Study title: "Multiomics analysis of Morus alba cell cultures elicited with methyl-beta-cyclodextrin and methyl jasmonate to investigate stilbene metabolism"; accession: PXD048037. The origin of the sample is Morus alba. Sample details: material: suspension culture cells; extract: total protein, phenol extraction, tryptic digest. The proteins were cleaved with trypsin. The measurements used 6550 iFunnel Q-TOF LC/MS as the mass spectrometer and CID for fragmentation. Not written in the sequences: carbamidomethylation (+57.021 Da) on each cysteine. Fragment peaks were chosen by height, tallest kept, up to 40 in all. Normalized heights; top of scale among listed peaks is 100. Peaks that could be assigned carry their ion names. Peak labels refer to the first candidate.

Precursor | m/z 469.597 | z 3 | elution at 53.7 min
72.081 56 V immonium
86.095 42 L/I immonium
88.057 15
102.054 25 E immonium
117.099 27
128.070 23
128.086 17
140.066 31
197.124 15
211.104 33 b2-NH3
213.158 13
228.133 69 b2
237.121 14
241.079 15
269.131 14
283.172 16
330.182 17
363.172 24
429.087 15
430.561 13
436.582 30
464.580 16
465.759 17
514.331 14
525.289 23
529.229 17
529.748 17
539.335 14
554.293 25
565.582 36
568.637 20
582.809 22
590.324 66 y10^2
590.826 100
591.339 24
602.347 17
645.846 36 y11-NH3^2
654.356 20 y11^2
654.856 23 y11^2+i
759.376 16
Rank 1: VQIEEGNVLHIR
Posterior probability: 60%
Lower-ranked matches: none found